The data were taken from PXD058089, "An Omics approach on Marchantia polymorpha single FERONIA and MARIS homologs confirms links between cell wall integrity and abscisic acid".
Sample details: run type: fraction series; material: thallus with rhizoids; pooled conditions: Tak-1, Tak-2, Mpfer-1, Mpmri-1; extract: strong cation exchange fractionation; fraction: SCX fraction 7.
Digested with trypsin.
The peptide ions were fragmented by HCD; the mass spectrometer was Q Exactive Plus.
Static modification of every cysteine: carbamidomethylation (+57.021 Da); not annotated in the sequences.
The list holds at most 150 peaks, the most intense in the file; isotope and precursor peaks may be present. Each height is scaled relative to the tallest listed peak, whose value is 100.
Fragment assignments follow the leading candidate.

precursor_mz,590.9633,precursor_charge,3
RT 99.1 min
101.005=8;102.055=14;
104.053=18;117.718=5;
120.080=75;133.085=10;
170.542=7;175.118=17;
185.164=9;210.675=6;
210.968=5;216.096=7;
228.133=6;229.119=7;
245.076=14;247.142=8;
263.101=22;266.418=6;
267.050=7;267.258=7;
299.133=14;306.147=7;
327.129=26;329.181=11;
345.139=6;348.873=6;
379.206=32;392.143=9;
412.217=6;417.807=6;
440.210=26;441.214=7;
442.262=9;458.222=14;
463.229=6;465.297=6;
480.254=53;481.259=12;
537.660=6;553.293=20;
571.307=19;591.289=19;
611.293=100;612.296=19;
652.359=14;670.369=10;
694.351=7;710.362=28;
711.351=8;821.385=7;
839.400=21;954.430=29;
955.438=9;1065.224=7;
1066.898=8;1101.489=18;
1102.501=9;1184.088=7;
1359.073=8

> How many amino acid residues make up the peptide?
Peptide length = 16 residues.

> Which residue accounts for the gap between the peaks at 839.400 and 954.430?
The gap equals 115.030 and corresponds to aspartate (D), which has a residue mass of 115.027.

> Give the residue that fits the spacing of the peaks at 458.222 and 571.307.
Subtraction gives 113.085, which matches the residue mass of leucine or isoleucine (L/I) (113.084).

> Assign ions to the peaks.
175.118 y1, 379.206 y3, 480.254 y4, 611.293 y5, 306.147 y5 2+, 710.362 y6, 839.400 y7, 954.430 y8, 1101.489 y9, 345.139 b4, 458.222 b5, 571.307 b6, 670.369 b7, 463.229 y4-NH3, 821.385 y7-H2O, 327.129 b4-H2O, 440.210 b5-H2O, 553.293 b6-H2O, 652.359 b7-H2O, 102.055 a1, 216.096 int. SGA, 229.119 int. EV, 245.076 int. DE, 247.142 int. VF, 263.101 int. FD, 329.181 int. SGAL, 392.143 int. FDE, 104.053 imm(M), 120.080 imm(F), 441.214 b5-H2O 13C, 481.259 y4 13C, 612.296 y5 13C, 955.438 y8 13C, 1102.501 y9 13C

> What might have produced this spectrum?
ESGALLVFDEVMTGFR
How sure: 0.99